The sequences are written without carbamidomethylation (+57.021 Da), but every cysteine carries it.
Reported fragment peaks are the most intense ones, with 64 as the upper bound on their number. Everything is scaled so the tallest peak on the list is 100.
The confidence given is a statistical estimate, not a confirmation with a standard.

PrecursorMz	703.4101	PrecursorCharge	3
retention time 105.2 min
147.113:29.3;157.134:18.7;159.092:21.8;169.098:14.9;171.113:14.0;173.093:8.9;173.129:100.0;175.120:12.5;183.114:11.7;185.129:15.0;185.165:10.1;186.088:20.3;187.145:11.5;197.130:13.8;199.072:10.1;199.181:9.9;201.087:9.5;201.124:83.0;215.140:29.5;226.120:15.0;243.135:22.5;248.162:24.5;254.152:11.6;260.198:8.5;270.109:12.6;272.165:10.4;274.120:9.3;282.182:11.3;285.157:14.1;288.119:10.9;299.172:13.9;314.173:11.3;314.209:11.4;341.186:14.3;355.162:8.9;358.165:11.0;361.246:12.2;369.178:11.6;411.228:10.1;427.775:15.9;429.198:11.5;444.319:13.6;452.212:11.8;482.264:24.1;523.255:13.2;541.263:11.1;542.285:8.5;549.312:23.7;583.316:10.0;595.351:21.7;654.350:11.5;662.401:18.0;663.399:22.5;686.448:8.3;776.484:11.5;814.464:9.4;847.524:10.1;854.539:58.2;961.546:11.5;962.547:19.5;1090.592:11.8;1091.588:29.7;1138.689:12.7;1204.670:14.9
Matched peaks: {"y1": 147.113, "y2": 260.198, "y3^2": 187.145, "y4": 444.319, "y6": 686.448, "y8": 854.539, "y8^2": 427.775, "y11": 1138.689, "b3": 288.119, "b2-18": 199.072, "b3-18": 270.109, "b4-18": 369.178, "b6-18": 541.263, "b7-18": 654.350, "internal LPA": 282.182, "internal IGN": 285.157, "internal LGQ": 299.172, "internal AIE": 314.173, "internal PAIE": 411.228, "internal PAIEA": 482.264, "internal PAIEAL": 595.351}
Candidates:
* ESAVTALGQIGNLPAIEALIK (90%)
Modifications: none | Calculated mass: 2107.1889 Da | Share of listed intensity explained: 30% | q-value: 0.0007 | Order not fixed by the main ion series: E1-A3, V4-I10, G11-L13, P14-A15, I16-E17
Likely co-fragmented peptide: SLIEDAILGMITK/2 at m/z 702.40, with b2 201.124, y2 248.162, b3 314.209, y3 361.246, y5 549.312, y9 961.546, y10 1090.592

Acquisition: The study covers Candidatus Kuenenia stuttgartensis and Candidatus Brocadia sapporoensis. enzyme=trypsin. MS instrument: Q Exactive | fragmentation: HCD.